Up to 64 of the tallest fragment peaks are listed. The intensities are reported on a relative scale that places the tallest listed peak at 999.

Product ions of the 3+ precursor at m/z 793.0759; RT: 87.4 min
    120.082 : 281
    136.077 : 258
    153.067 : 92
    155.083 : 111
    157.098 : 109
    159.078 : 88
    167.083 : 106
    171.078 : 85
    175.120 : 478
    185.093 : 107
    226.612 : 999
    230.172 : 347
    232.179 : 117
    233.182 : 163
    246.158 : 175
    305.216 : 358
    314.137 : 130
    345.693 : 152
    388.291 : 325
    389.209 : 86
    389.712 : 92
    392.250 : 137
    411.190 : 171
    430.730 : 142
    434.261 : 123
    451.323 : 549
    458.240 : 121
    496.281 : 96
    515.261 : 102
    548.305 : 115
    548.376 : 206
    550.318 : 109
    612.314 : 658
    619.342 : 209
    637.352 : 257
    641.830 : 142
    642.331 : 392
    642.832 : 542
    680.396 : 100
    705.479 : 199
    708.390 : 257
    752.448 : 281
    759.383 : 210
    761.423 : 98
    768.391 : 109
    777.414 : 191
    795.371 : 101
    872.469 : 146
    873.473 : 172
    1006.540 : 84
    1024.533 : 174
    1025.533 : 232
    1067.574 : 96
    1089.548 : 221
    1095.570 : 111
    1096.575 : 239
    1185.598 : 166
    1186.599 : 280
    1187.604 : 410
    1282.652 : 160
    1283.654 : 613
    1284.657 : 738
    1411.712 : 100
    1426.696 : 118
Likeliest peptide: (+304.21)-STGSASTAGAPPSELFPGPGER (0.99)
Theoretical neutral mass: 2376.1882 Da; Intensity explained: 33%; Bonds covered: 13 of 21; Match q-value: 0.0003; Protein's organism: Mus musculus
Assignments:
120.082	Imm-F
175.120	y(1)
305.216	cleaved tag
314.137	internal-PSE
392.250	b(1)
411.190	internal-PPSE
458.240	y(4)
515.261	y(5)
550.318	b(3)
612.314	y(6)
619.342	b(4)-18
637.352	b(4)
641.830	y(12)^2+
680.396	a(5)
708.390	b(5)
759.383	y(7)
777.414	b(6)-18
872.469	y(8)
1024.533	b(9)
1067.574	a(10)
1095.570	b(10)
1185.598	y(11)
1282.652	y(12)

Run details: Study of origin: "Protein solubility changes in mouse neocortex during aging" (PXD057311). Species sampled: Mus musculus. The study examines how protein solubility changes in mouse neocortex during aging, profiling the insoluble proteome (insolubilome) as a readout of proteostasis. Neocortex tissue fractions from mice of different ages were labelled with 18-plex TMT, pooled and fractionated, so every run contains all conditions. Sample details: run type: fraction series; material: neocortex; fraction: basic pH fraction 54. The digestion used trypsin. MS2 spectra: HCD, acquired on Orbitrap Exploris 480.